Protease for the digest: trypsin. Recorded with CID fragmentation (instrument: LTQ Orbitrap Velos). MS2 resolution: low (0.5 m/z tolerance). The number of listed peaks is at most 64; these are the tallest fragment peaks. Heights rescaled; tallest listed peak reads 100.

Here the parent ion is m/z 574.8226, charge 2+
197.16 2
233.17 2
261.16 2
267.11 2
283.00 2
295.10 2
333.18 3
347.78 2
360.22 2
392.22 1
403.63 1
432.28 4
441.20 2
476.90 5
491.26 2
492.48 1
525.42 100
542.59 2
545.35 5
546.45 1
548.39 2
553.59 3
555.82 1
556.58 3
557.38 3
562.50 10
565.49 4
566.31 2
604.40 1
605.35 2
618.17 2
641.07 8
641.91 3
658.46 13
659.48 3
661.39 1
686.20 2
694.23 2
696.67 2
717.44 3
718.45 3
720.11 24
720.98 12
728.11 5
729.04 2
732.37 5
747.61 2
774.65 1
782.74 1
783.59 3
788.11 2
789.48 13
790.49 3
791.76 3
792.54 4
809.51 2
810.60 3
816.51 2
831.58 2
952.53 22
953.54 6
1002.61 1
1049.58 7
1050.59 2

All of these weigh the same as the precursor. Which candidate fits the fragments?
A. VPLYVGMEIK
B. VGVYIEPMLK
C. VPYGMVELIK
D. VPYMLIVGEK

Choice D (VPYMLIVGEK). The number of matched b and y ions is 6 for A, 4 for B, 10 for C and 16 for D.

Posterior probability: 99%
What each peak is: 197.16 b2 | 333.18 y3 | 432.28 y4 | 476.90 y8 2+ | 525.42 y9 2+ | 545.35 y5 | 546.45 y5 M+1 | 658.46 y6 | 659.48 y6 M+1 | 717.44 b6 | 789.48 y7 | 790.49 y7 M+1 | 816.51 b7 | 952.53 y8 | 953.54 y8 M+1 | 1049.58 y9 | 1050.59 y9 M+1